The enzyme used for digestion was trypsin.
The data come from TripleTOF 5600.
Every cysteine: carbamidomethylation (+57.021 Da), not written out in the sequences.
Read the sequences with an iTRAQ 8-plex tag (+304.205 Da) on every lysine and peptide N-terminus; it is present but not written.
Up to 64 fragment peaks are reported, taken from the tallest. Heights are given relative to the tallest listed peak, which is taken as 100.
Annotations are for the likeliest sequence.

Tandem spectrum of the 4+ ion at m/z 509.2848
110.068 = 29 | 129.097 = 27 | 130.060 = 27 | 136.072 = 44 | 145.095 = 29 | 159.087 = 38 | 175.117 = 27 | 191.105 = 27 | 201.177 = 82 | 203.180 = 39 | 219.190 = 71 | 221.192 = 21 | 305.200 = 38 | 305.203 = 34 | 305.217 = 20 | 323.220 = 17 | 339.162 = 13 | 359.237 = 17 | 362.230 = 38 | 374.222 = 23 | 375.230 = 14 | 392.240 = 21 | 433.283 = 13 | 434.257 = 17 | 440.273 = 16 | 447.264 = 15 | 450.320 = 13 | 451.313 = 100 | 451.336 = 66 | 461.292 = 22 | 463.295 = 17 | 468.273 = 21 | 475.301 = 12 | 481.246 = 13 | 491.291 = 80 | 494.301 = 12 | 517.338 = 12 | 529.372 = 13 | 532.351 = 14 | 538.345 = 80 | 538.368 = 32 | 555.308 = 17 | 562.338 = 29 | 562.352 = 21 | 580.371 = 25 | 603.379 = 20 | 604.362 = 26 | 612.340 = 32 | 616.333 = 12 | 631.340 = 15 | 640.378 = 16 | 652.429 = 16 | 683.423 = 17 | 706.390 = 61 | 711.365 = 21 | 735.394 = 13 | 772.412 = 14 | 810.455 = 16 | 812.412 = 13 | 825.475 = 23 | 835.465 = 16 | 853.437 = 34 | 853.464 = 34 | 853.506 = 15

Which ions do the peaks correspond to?
451.313 y1, 463.295 a1, 491.291 b1, 538.345 y2, 562.338 b2, 631.340 b3-H2O, 706.390 b4, 772.412 y12++, 853.464 b5

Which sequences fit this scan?
#1 WASGFISSNELSK 0.99

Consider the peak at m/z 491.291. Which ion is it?
The m/z 491.291 peak is b1, meaning the first residue (W), charge 1+.

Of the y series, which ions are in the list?
y1, y2 and y12.

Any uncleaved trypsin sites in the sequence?
The peptide contains none.